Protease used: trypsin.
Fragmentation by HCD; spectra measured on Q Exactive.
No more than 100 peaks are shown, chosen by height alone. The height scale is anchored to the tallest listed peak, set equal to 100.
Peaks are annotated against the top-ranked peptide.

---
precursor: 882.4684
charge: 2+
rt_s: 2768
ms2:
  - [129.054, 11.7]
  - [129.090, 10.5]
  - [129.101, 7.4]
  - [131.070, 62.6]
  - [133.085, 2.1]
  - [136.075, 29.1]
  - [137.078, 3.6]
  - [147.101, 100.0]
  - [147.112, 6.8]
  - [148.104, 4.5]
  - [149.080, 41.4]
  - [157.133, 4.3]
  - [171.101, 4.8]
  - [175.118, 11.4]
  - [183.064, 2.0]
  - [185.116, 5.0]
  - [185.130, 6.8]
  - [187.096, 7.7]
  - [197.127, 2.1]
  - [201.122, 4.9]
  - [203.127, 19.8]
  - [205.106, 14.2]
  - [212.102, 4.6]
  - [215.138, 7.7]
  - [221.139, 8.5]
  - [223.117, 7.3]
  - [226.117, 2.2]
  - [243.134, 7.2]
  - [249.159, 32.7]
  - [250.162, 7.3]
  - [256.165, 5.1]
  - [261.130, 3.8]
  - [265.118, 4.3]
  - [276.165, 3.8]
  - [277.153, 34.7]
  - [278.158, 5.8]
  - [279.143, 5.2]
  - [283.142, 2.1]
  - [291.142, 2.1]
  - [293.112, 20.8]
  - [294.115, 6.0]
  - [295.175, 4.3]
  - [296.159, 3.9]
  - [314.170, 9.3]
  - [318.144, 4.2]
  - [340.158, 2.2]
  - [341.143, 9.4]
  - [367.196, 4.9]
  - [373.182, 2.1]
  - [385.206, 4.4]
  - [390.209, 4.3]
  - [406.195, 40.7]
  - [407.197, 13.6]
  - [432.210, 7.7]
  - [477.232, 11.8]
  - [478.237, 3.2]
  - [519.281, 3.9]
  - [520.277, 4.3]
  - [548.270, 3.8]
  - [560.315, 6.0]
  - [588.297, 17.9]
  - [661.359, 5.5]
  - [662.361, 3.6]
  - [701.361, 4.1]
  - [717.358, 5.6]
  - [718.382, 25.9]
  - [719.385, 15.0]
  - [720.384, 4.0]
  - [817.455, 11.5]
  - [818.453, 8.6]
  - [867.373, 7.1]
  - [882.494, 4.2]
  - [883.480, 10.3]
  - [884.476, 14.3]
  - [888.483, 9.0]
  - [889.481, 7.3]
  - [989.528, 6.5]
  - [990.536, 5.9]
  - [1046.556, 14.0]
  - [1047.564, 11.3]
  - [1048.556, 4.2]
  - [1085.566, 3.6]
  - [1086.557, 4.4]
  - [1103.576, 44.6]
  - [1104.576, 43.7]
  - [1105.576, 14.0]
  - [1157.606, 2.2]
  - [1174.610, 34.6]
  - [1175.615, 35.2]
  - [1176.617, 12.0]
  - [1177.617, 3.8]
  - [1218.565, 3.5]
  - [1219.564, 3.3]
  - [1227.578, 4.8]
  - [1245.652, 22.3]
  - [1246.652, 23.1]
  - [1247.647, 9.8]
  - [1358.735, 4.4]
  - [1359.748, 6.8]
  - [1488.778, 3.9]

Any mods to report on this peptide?
No, none to report.

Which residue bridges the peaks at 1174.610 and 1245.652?
The gap equals 71.042 and corresponds to alanine (A), which has a residue mass of 71.037.

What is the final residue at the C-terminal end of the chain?
Arginine, R.

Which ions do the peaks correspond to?
| m/z | ion |
|---|---|
| 175.118 | y1 +R |
| 276.165 | y2 +T |
| 390.209 | y3 +N |
| 560.315 | y5 +GL |
| 817.455 | y8 +VGT |
| 888.483 | y9 +A |
| 989.528 | y10 +T |
| 1174.610 | y13 +AGG |
| 1245.652 | y14 +A |
| 1358.735 | y15 +L |
| 277.153 | b2 +IY |
| 406.195 | b3 +E |
| 519.281 | b4 +L |
| 661.359 | b6 +AA |
| 718.382 | b7 +G |
| 1046.556 | b11 |
| 1103.576 | b12 +G |
| 1488.778 | b16 |
| 373.182 | y3-NH3 |
| 701.361 | y7-NH3 |
| 1086.557 | y12-NH3 |
| 1157.606 | y13-NH3 |
| 1085.566 | b12-H2O |
| 249.159 | a2 |
| 256.165 | internal LAA |
| 296.159 | internal ELA-H2O |
| 314.170 | internal ELA |
| 385.206 | internal ELAA |
| 477.232 | internal YELA |
| 136.075 | imm Y |
| 137.078 | imm Y isotope |
| 250.162 | a2 isotope |
| 278.158 | b2 isotope |
| 407.197 | b3 isotope |
| 478.237 | internal YELA isotope |
| 662.361 | b6 isotope |
| 719.385 | b7 isotope |
| 720.384 | b7 2nd isotope |
| 818.453 | y8 isotope |
| 889.481 | y9 isotope |
| 990.536 | y10 isotope |
| 1047.564 | b11 isotope |
| 1104.576 | b12 isotope |
| 1105.576 | b12 2nd isotope |
| 1175.615 | y13 isotope |
| 1176.617 | y13 2nd isotope |
| 1177.617 | y13 3rd isotope |
| 1246.652 | y14 isotope |
| 1247.647 | y14 2nd isotope |
| 1359.748 | y15 isotope |

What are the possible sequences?
* IYELAAGGTAVGTGLNTR	0.99

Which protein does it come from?
Fumarate hydratase, mitochondrial (FH, P10173), residues 271 to 288; number of other genes with the same peptide: 6.

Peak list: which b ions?
b2, b3, b4, b6, b7, b11, b12 and b16.

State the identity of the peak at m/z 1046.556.
m/z 1046.556 is b11: the first 11 residues (IYELAAGGTAV), charge 1+.